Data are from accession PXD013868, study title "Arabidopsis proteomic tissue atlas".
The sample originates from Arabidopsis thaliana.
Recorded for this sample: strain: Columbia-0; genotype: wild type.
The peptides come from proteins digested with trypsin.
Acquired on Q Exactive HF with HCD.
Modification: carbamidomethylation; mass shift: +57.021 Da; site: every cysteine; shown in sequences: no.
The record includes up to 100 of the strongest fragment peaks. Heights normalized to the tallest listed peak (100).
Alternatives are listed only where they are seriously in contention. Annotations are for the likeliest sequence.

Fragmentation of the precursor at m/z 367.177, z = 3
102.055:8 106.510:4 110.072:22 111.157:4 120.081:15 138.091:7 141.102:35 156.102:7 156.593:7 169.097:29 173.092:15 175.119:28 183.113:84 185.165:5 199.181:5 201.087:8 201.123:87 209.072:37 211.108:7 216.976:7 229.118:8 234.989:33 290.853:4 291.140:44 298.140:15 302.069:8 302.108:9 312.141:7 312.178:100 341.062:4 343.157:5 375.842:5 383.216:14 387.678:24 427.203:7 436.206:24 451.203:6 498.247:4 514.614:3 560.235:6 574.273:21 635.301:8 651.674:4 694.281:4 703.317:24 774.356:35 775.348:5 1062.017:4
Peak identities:
* 175.119 = y1
* 312.178 = y2
* 156.593 = y2++
* 427.203 = y3
* 574.273 = y4
* 703.317 = y5
* 774.356 = y6
* 387.678 = y6++
* 436.206 = y7++
* 291.140 = y7+++
* 229.118 = b2
* 343.157 = y5-H2O++
* 211.108 = b2-H2O
* 102.055 = a1
* 201.123 = a2
* 141.102 = int(PA-CO)
* 169.097 = int(PA)
* 173.092 = int(AE-CO)
* 201.087 = int(AE)
* 298.140 = int(PAE)
* 560.235 = int(PAEFD)
* 110.072 = imm(H)
* 120.081 = imm(F)
First choice: EVPAEFDHR
Match confidence: 0.99
PTMs: none; Elemental formula: C48H70N14O16; Calculated monoisotopic mass: 1098.5094 Da; Intensity explained: 67%; Neutral mass: 1098.509 Da; Stretches of unproven order: E1-V2